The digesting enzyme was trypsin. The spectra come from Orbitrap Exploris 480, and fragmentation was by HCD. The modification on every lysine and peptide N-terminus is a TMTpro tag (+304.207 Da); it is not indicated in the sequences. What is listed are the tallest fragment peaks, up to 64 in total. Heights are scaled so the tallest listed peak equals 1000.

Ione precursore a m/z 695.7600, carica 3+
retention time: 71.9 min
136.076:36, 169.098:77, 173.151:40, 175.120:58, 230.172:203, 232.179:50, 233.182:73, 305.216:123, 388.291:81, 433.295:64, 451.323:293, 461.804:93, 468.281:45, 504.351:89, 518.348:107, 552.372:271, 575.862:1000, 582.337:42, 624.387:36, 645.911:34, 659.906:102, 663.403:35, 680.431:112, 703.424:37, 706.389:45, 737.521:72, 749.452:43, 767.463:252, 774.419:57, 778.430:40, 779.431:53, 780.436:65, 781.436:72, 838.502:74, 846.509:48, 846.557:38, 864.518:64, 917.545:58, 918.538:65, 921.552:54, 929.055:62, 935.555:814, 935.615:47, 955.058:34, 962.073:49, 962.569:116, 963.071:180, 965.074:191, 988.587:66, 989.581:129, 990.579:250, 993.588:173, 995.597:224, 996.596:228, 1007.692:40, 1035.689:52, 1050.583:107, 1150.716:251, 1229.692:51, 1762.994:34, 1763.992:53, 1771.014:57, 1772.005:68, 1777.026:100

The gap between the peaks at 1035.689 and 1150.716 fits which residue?
Here the gap is 115.027, a match for aspartate (D) with its residue mass of 115.027.

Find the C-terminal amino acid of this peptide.
K (lysine).

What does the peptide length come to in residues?
Number of residues: 11.

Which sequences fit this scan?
{"KQGLDPASQTK": 0.99}

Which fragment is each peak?
169.10 internal PA, 305.22 cleaved tag, 433.30 b2²⁺, 451.32 y1, 461.80 b3²⁺, 468.28 y6²⁺, 518.35 b4²⁺, 552.37 y2, 575.86 b5²⁺, 582.34 y8²⁺, 624.39 b6²⁺, 659.91 b7²⁺, 663.40 y3-NH3, 680.43 y3, 703.42 b8²⁺, 737.52 b1, 749.45 y4-H2O, 767.46 y4, 838.50 y5, 917.55 y6-H2O, 935.56 y6, 1007.69 a4, 1035.69 b4, 1050.58 y7, 1150.72 b5

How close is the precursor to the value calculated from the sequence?
The deviation from the calculated m/z of 695.7543 is +8.2 ppm.

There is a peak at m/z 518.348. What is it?
m/z 518.348 is due to b4²⁺, that is, the first 4 residues (KQGL), charge 2+.

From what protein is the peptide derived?
Kinesin light chain 2 (Klc2, O88448), residues 478 to 488.